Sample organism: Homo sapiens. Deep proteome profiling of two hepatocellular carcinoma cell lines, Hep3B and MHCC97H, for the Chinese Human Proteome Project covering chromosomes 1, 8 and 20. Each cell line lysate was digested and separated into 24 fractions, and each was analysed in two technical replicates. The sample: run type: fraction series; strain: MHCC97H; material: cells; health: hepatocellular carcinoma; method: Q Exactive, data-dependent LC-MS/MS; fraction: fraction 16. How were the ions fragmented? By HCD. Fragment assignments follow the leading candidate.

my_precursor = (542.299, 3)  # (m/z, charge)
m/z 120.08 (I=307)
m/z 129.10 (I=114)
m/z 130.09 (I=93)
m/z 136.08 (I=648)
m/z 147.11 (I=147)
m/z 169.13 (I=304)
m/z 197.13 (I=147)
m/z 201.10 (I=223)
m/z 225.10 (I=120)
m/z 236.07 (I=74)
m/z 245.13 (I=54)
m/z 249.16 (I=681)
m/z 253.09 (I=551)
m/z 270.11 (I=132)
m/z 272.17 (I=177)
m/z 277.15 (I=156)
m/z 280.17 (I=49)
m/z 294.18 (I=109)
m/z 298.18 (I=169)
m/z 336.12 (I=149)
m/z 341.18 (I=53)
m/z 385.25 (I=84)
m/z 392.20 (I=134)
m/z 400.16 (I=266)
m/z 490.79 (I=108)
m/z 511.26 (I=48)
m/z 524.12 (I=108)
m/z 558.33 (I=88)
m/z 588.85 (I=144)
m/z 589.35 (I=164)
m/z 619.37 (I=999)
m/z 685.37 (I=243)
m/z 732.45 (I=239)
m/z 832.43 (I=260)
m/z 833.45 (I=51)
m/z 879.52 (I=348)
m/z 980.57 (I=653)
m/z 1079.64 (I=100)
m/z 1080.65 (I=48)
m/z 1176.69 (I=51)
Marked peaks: 272.17 (y2), 385.25 (y3), 619.37 (y5), 732.45 (y6), 879.52 (y7), 980.57 (y8), 490.79 (y8++), 1079.64 (y9), 1176.69 (y10), 588.85 (y10++), 277.15 (b2), 249.16 (a2), 169.13 (int. PV-CO), 197.13 (int. PV), 270.11 (int. GDP), 280.17 (int. PVT-H2O), 298.18 (int. PVT), 336.12 (int. YGD), 558.33 (int. PVTFL), 120.08 (Imm-F), 136.08 (Imm-Y), 589.35 (y10++ isotope)
Best match: IYGDPVTFLPHLPR
Match confidence: 99%
Close rivals: -
Calculated mass: 1623.8773 Da; Measured neutral mass: 1623.875 Da